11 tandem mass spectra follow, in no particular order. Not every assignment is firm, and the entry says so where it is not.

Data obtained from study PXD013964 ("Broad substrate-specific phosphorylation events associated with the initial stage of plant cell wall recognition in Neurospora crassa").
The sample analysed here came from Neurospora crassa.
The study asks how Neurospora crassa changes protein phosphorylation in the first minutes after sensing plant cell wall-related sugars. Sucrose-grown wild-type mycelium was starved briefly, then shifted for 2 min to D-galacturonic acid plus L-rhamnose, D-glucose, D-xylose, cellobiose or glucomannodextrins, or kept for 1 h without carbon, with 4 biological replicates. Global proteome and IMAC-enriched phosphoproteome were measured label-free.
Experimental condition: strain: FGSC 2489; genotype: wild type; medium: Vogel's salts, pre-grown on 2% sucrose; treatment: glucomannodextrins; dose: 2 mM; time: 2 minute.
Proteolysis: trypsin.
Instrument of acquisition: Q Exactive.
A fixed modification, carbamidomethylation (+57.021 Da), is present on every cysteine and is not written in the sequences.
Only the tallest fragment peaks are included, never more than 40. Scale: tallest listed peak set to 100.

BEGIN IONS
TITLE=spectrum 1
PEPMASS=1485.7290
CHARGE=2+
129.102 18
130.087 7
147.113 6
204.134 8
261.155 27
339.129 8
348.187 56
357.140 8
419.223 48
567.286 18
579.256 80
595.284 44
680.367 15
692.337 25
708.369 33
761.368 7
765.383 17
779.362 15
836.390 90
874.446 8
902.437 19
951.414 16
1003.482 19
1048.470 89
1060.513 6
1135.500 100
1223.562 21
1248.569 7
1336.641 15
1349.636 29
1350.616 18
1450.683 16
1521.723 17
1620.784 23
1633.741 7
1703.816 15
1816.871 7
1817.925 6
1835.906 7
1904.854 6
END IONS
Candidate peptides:
1. LQTDHIGHTGYINAVTISPDGSLCASGGK via the M+1 peak (0.99)
Share of listed intensity explained: 95%
Precursor neutral mass: 2969.443 Da (M+1 peak)
Labelled peaks:
y12	1135.500
y9	836.390
y11	1048.470
y6	579.256
y4	348.187
y5	419.223
b5	595.284
b6	708.369
y14	1349.636
y3	261.155
y7	692.337
b15	1620.784
b11	1223.562
b8	902.437
b9	1003.482
a5	567.286
y1-H2O	129.102
b14	1521.723
b7	765.383
y10	951.414
b13	1450.683
y8	779.362
b16-H2O	1703.816
b12	1336.641
a6	680.367
internal-SPDG	357.140
y2	204.134
a8	874.446
b14^2	761.368
y13	1248.569
y1-NH3	130.087
y1	147.113
b17-NH3	1817.925
b10	1060.513

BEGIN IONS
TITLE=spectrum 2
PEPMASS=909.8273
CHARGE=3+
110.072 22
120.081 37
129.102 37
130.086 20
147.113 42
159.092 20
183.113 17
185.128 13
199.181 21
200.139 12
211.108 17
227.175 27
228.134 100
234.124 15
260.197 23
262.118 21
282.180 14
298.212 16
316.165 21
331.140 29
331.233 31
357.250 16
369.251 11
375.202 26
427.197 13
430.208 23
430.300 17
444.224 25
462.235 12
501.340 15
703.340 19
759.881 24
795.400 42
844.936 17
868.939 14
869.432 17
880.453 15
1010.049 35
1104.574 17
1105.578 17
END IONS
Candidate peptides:
1. INFSVFPGHQGGPHNHTITALAVALK via the M+1 peak (0.90)
Share of listed intensity explained: 56%
Precursor neutral mass: 2726.460 Da (M+1 peak)
Labelled peaks:
b2	228.134
y1	147.113
y1-H2O	129.102
imm F	120.081
y20^2	1010.049
y3	331.233
b3	375.202
b4-H2O	444.224
y2	260.197
imm H	110.072
internal-NF	262.118
y1-NH3	130.086
y4	430.300
b2-NH3	211.108
internal-NF-CO	234.124
y5	501.340
internal-AL	185.128
b4	462.235
a2	200.139

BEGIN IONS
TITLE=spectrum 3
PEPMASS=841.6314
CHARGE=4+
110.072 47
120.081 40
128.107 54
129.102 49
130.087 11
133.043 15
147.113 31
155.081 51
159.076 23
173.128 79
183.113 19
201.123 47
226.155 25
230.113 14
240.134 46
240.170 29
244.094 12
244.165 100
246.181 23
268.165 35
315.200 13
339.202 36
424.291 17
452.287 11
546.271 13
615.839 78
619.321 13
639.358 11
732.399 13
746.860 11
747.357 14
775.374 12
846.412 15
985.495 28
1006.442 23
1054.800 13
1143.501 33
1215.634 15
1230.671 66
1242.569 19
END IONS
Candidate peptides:
1. VTGAGADNKEDCVEEFFHLVHCATQCAAPK via the M+2 peak (0.75)
2. VTGAGADN(deam)KEDCVEEFFHLVHCATQCAAPK via the M+1 peak (0.15)
Precursor neutral mass: 3362.496 Da (M+2 peak)
Labelled peaks (top candidate):
y2	244.165
a2	173.128
y1-H2O	129.102
imm H	110.072
b2	201.123
b3-H2O	240.134
imm F	120.081
y10	1143.501
y1	147.113
y2-H2O	226.155
y9	1006.442
internal-TG	159.076
b2-H2O	183.113
y11	1242.569
imm C(cam)	133.043
y8	846.412
internal-TQ	230.113
y13^2 13C	747.357
y3	315.200
y5	546.271
y7	775.374
internal-GAD	244.094
y13^2	746.860
y1-NH3	130.087

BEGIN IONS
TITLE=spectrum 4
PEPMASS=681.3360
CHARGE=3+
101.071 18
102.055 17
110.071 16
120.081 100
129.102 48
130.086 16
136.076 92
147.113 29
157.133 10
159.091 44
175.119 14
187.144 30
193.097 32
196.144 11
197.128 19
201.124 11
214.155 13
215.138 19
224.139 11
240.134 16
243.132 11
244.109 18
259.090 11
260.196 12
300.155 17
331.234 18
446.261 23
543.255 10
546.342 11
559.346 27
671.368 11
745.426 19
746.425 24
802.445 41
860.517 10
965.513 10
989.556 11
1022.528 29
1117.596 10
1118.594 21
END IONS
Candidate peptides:
1. QKEQFSDGVGYGWIDALK via the M+1 peak (0.70)
2. QKEQ(deam)FSDGVGYGWIDALK (0.15)
3. Q(deam)KEQFSDGVGYGWIDALK (0.10)
Precursor neutral mass: 2040.986 Da (M+1 peak)
Labelled peaks (top candidate):
b2-H2O^2	120.081
imm Y	136.076
y1-H2O	129.102
imm W	159.091
y7	802.445
y9	1022.528
y1	147.113
y5	559.346
y6 13C	746.425
y4	446.261
y6	745.426
y3	331.234
internal-GW	244.109
a1	101.071
imm E	102.055
internal-IDA	300.155
b2-NH3	240.134
y1-NH3	130.086
y2	260.196
y8	965.513

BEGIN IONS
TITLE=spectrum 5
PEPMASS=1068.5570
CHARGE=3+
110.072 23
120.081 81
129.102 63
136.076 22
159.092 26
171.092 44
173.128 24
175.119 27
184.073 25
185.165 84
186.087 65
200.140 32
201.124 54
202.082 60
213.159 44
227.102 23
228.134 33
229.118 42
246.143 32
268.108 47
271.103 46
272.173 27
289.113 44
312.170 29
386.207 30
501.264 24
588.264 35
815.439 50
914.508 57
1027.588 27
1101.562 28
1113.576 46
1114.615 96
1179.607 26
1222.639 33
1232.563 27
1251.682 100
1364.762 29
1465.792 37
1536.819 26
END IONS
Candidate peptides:
1. DLAKEQDIDGFLVGGASLKPEFVDIIN(deam)ANL via the M+1 peak (0.40)
2. DLAKEQDIDGFLVGGASLKPEFVDIINANL via the M+2 peak (0.15)
Precursor neutral mass: 3202.649 Da (M+1 peak)
Labelled peaks (top candidate):
imm F	120.081
a2	201.124
b2	229.118
y2-H2O	228.134
y2	246.143
b11	1232.563

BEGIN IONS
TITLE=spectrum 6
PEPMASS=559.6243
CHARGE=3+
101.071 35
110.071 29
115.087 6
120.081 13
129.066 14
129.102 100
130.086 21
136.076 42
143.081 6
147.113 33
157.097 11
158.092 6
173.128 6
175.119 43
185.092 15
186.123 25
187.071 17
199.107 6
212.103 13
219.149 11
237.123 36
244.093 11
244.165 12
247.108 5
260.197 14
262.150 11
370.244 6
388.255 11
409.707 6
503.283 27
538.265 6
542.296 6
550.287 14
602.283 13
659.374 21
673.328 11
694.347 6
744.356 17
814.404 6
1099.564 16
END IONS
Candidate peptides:
1. GATYGKPTNQGVN(deam)QLK (0.98)
Share of listed intensity explained: 53%
Precursor neutral mass: 1675.851 Da
Labelled peaks:
y1-H2O	129.102
imm Y	136.076
a2	101.071
y1	147.113
y4	503.283
y6	659.374
y1-NH3	130.086
y10	1099.564
y10^2	550.287
b2	129.066
y2	260.197
b3-H2O	212.103
y3	388.255
b11^2	538.265
y3-H2O	370.244

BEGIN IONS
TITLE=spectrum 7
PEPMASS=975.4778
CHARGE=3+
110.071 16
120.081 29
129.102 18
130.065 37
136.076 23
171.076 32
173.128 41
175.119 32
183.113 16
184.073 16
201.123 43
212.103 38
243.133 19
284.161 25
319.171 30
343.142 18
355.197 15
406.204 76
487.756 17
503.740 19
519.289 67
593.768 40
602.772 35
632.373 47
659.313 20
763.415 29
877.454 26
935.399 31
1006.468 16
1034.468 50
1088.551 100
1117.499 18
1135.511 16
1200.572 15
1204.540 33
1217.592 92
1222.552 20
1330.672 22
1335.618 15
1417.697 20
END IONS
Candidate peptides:
1. GTLEGHN(-nh3)GWVTSLATSLENPNMLLSGSR (0.65)
Precursor neutral mass: 2923.412 Da
Labelled peaks:
y10	1088.551
y11	1217.592
y4	406.204
y5	519.289
b10	1034.468
y6	632.373
internal-VT	201.123
internal-VT-CO	173.128
internal-NP	212.103
b12-H2O^2	602.772
b12-H2O	1204.540
y1	175.119
b9	935.399
y3	319.171
y7	763.415
y8	877.454
y12	1330.672
y13	1417.697
b12	1222.552
b13-H2O^2	659.313
internal-LE	243.133
b11-H2O	1117.499
internal-PNM	343.142
y9^2	487.756
imm H	110.071
a10	1006.468
b11	1135.511
internal-VT-H2O	183.113
y11-NH3	1200.572
b13	1335.618

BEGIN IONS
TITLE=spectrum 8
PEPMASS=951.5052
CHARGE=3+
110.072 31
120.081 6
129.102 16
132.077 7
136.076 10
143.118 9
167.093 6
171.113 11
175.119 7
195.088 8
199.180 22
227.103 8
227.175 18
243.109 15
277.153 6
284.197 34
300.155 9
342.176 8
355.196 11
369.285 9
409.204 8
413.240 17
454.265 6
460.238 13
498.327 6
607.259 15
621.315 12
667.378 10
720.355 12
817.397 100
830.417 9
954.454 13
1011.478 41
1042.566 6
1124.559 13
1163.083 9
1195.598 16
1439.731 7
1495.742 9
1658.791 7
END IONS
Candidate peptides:
1. ILGLEPEKVNVYGGSVAIGHPLGCSGAR via the M+2 peak (0.90)
Share of listed intensity explained: 77%
Precursor neutral mass: 2851.494 Da (M+2 peak)
Labelled peaks:
y8	817.397
y10	1011.478
b3	284.197
imm H	110.072
a2	199.180
b2	227.175
internal-LGLE	413.240
y12	1195.598
y6	607.259
y9	954.454
y11	1124.559
internal-LG	171.113
internal-PEK	355.196
internal-PEKVNV	667.378
imm Y	136.076
y23^2	1163.083
internal-LG-CO	143.118
y16	1495.742
internal-GLE	300.155
internal-GH	195.088
internal-EP	227.103
y8^2	409.204
y1	175.119
y17	1658.791
internal-GH-CO	167.093
internal-PEKV	454.265

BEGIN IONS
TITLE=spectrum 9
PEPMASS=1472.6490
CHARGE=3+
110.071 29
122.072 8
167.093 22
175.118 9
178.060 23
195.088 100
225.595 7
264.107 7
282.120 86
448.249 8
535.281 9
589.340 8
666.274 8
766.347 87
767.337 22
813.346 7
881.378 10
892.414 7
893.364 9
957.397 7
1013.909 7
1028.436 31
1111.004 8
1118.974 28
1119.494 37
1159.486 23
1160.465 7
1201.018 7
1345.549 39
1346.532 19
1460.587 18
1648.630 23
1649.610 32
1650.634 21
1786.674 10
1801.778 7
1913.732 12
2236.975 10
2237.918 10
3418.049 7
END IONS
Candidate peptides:
1. GHSPSEAFN(deam)ETVEEATQSLYPLIGAHGMDWMFDACSTTAR via the M+1 peak (0.60)
2. GHSPSEAFNETVEEATQ(deam)SLYPLIGAHGMDWMFDACSTTAR via the M+1 peak (0.20)
3. GHSPSEAFNETVEEATQSLYPLIGAHGMDWMFDACSTTAR via the M+2 peak (0.10)
Precursor neutral mass: 4414.925 Da (M+1 peak)
Labelled peaks (top candidate):
b2	195.088
y7	766.347
b3	282.120
y11	1345.549
y9	1028.436
imm H	110.071
y20^2	1118.974
y10	1159.486
y14	1648.630
a2	167.093
y12	1460.587
y17	1913.732
y8	881.378
y20	2236.975
y5	535.281
y15^2	893.364
y1	175.118
b7	666.274
y4	448.249
internal-PLIGAH	589.340
y17^2	957.397
b3-H2O	264.107
y18^2	1013.909
b8	813.346
y32^2	1801.778

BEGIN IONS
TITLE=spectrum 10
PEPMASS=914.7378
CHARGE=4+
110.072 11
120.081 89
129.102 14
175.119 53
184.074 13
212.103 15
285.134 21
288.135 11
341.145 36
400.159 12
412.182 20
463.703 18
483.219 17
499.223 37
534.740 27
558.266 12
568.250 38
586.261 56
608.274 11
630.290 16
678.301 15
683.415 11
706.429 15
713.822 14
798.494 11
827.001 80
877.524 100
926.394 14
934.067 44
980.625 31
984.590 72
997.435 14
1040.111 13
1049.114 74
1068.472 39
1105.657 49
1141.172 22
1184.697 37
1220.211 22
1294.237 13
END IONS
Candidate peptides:
1. FHDSVPGGEAAFASALETLTGALFQRPPLISAVKR via the M+2 peak (0.99)
Share of listed intensity explained: 94%
Precursor neutral mass: 3654.922 Da (M+2 peak)
Labelled peaks:
y16^2	877.524
imm F	120.081
y15^2	827.001
y19^2	1049.114
y18^2	984.590
b5	586.261
y1	175.119
y20^2	1105.657
y17^2	934.067
b11	1068.472
b5-H2O	568.250
y22^2	1184.697
b10^2	499.223
internal-PGGE	341.145
y9	980.625
b11^2	534.740
y23^2	1220.211
y21^2	1141.172
b2	285.134
internal-PGGEA	412.182
b9^2	463.703
internal-PGGEAA	483.219
b14-H2O^2	678.301
internal-PGG	212.103
y12^2	706.429
b10	997.435
b15-H2O^2	713.822
b9	926.394
y19-H2O^2	1040.111
a5	558.266
b3	400.159
y14^2	798.494
imm H	110.072
b12^2	608.274

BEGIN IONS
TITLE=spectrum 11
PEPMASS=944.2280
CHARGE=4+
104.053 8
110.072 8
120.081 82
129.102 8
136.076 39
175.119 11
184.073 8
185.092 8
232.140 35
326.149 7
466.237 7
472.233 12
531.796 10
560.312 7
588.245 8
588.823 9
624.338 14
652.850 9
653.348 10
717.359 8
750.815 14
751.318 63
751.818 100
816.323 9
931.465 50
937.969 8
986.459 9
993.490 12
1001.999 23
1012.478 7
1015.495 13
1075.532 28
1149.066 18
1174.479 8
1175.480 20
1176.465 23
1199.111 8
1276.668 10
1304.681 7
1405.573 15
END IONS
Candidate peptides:
1. KHVRPGLLSM(ox)ANAGPNTN(deam)GSQFFVTTVPTSWLDGR via the M+1 peak (0.35)
2. KHVRPGLLSM(ox)AN(deam)AGPNTNGSQFFVTTVPTSWLDGR via the M+1 peak (0.10)
3. KHVRPGLLSM(ox)ANAGPN(deam)TNGSQFFVTTVPTSWLDGR via the M+1 peak (0.05)
4. KHVRPGLLSM(ox)ANAGPNTNGSQFFVTTVPTSWLDGR via the M+2 peak (0.05)
Precursor neutral mass: 3772.883 Da (M+1 peak)
Labelled peaks (top candidate):
imm F	120.081
y8	931.465
y2	232.140
b20-NH3^2	1001.999
y1	175.119
imm H	110.072
imm M	104.053
y8^2	466.237